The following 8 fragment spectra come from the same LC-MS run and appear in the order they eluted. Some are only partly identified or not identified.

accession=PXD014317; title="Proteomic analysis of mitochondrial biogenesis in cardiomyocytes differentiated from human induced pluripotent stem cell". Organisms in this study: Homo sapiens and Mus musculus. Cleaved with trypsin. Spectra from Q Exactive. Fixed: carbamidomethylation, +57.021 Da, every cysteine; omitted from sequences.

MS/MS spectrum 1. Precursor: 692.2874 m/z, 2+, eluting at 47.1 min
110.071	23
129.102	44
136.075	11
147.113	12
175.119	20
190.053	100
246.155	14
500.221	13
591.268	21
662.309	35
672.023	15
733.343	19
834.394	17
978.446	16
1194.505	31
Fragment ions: 175.119 y_1 +R, 246.155 y_2 +A, 591.268 y_5 +SEE, 662.309 y_6 +A, 733.343 y_7 +A, 834.394 y_8 +T, 978.446 y_10 +GS, 190.053 b_1 +(+42.01)-M(+15.99)
Call: (+42.01)-M(+15.99)ESGSTAASEEAR (confidence 0.99)
Modified residues: acetylation on the N-terminus and oxidation on M1; Error: -1.3 ppm; Species: Homo sapiens; Observed mass: 1382.560 Da; Stretches of unproven order: E2-S3, G4-S5, S9-E11

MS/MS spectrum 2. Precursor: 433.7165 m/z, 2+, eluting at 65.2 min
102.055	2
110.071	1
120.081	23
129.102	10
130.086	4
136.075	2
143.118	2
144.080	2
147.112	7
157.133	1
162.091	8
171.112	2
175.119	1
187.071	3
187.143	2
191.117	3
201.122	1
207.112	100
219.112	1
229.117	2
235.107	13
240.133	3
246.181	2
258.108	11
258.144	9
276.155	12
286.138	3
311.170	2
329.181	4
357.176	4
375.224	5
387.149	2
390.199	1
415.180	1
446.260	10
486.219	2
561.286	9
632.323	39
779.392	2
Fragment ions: no ion series assigned
Call: unknown
Observed mass: 865.418 Da

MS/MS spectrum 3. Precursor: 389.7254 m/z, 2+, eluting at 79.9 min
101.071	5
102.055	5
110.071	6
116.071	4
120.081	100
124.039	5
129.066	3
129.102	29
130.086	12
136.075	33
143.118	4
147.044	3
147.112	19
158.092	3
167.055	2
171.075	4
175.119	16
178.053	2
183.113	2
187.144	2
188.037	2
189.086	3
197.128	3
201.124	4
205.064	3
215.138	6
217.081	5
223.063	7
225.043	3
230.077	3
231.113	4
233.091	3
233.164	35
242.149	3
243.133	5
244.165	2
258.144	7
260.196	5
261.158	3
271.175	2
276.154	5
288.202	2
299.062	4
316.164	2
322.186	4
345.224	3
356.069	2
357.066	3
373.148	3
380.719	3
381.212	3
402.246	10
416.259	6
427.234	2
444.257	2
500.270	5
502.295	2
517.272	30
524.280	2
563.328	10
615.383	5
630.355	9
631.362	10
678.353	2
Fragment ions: no ion series assigned
Call: unassigned
Observed mass: 777.436 Da

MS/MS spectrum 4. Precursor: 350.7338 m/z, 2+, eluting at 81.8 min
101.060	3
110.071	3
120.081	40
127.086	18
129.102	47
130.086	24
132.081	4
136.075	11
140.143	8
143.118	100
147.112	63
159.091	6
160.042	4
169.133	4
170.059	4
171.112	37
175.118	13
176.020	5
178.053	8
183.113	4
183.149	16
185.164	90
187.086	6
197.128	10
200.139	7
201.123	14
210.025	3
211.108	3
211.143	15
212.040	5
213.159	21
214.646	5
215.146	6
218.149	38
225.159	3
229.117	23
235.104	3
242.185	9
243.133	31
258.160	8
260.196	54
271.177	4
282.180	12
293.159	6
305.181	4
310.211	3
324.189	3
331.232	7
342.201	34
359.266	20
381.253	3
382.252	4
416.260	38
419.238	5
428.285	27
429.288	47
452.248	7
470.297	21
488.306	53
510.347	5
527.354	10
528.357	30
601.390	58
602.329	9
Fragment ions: no ion series assigned
Call: no peptide assigned
Observed mass: 699.453 Da

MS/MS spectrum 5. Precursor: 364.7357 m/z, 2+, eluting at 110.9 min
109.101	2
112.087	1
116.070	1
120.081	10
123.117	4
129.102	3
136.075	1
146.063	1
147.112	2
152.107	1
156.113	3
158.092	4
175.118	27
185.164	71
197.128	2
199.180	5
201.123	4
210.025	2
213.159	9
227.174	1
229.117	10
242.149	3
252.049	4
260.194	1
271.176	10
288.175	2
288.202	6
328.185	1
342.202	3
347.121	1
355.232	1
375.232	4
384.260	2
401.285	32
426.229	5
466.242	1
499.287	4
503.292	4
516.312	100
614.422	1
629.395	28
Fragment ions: no ion series assigned
Call: unassigned
Observed mass: 727.457 Da

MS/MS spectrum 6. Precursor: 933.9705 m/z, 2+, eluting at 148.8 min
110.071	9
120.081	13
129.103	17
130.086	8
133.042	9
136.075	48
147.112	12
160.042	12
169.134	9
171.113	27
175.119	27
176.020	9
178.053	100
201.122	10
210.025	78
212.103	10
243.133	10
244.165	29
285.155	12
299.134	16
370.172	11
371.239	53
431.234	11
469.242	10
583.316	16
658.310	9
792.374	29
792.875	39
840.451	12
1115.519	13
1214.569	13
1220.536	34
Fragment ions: 175.119 y_1 +R, 371.239 y_3 +PV, 583.316 y_5 +PD, 840.451 y_8 +SGL, 1115.519 y_10 +DC, 1214.569 y_11 +V, 792.374 y_15^2, 171.113 b_2 +VA, 469.242 y_4-NH3, 299.134 int. PNS, 370.172 int. PNSA, 133.042 imm. C(cam), 792.875 y_15^2 iso1
Call: VAIPNSAVDCSGLPDPVR (confidence 0.90)
Modified residues: only the fixed ones; Error: -2.2 ppm; Species: Homo sapiens; Observed mass: 1865.926 Da; Stretches of unproven order: V1-A2, P4-A7, D9-C10, S11-L13, P14-D15, P16-V17

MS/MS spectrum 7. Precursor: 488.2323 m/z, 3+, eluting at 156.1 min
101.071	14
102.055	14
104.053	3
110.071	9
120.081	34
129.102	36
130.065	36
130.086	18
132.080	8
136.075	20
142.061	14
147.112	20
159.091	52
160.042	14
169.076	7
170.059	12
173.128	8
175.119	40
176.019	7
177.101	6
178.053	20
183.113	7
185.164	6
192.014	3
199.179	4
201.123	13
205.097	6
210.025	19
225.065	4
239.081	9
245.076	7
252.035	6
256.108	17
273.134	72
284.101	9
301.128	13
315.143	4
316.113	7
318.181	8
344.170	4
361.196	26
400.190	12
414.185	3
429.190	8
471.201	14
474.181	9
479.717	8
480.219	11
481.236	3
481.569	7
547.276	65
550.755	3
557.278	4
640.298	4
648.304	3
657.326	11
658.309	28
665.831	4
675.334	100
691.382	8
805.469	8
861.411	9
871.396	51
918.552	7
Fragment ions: no ion series assigned
Call: unknown
Observed mass: 1461.675 Da

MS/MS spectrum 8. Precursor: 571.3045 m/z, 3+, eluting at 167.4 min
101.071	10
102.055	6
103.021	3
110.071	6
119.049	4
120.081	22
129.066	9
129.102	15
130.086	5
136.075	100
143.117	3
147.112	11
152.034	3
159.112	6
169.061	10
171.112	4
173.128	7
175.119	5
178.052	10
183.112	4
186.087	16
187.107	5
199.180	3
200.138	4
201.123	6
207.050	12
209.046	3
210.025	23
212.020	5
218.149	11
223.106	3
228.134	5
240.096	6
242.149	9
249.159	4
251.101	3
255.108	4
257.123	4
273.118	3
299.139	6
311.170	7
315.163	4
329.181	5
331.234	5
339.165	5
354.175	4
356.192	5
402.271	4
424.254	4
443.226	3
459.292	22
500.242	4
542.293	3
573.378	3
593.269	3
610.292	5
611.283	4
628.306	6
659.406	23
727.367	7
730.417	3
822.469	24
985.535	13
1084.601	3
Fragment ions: 147.112 y_1 +K, 218.149 y_2 +A, 331.234 y_3 +L, 402.271 y_4 +A, 459.292 y_5 +G, 659.406 y_7 +SI, 822.469 y_8 +Y, 985.535 y_9 +Y, 1084.601 y_10 +V, 186.087 b_2 +GQ, 273.118 b_3 +S, 500.242 b_5 +VQ, 628.306 b_6 +Q, 727.367 b_7 +V, 129.102 y_1-H2O, 130.086 y_1-NH3, 200.138 y_2-H2O, 201.123 y_2-NH3, 169.061 b_2-NH3, 255.108 b_3-H2O, 354.175 b_4-H2O, 610.292 b_6-H2O, 611.283 b_6-NH3, 129.066 int. GA, 143.117 int. IG-CO, 159.112 int. SV-CO, 171.112 int. IG, 187.107 int. SV, 223.106 int. YS-CO, 228.134 int. VQ, 242.149 int. IGA, 251.101 int. YS, 257.123 int. QQ, 315.163 int. QSV, 329.181 int. SIGA, 356.192 int. VQQ, 443.226 int. QSVQ, 101.071 imm. Q, 136.075 imm. Y
Call: GQSVQQVYYSIGALAK (confidence 0.99)
Modified residues: none; Error: -1.4 ppm; Observed mass: 1710.892 Da; Stretches of unproven order: G1-Q2, V4-Q5, S10-I11